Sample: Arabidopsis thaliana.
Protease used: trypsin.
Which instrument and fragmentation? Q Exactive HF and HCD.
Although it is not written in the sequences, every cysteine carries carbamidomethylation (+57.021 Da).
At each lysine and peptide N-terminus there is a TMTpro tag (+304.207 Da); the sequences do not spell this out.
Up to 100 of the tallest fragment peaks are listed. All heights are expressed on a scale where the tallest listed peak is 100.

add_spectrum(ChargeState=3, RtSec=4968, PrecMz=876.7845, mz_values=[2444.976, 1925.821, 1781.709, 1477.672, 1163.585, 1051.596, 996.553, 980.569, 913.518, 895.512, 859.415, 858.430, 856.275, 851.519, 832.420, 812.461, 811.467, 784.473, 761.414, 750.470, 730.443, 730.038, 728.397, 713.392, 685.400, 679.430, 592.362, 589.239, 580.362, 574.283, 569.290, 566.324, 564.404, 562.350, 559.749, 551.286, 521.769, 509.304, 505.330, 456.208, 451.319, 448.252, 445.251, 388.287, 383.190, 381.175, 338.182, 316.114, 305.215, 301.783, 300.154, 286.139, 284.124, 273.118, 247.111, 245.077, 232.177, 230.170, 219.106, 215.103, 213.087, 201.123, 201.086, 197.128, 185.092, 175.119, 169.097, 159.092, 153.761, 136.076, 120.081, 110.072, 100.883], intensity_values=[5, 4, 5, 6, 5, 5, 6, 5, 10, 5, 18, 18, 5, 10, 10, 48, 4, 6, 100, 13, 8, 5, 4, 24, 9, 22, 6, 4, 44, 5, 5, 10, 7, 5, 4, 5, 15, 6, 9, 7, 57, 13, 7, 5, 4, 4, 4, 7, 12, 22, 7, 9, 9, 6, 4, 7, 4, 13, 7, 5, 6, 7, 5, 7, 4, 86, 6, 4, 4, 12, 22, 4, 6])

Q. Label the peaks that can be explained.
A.
ion	m/z
y1 +K	451.319
y2 +E	580.362
y3 +V	679.430
y4 +A	750.470
y5 +T	851.519
y7 +AE	1051.596
b2 +GF	509.304
b3 +G	566.324
b4 +F	713.392
b5 +V	812.461
b6 +T	913.518
y2-18	562.350
a4	685.400
internal AVE	300.154
internal DEA	316.114
imm(F)	120.081
whole tag	305.215

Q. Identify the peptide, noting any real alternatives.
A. GFGFVTM[Oxidation]SSVDEAETAVEK
Probability correct: 99%

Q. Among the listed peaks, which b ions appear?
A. b2, b3, b4, b5 and b6.

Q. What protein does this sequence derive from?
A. 31 kDa ribonucleoprotein, chloroplastic (CP31A, Q04836), residues 192 to 210 (other genes whose proteins hold it: 2).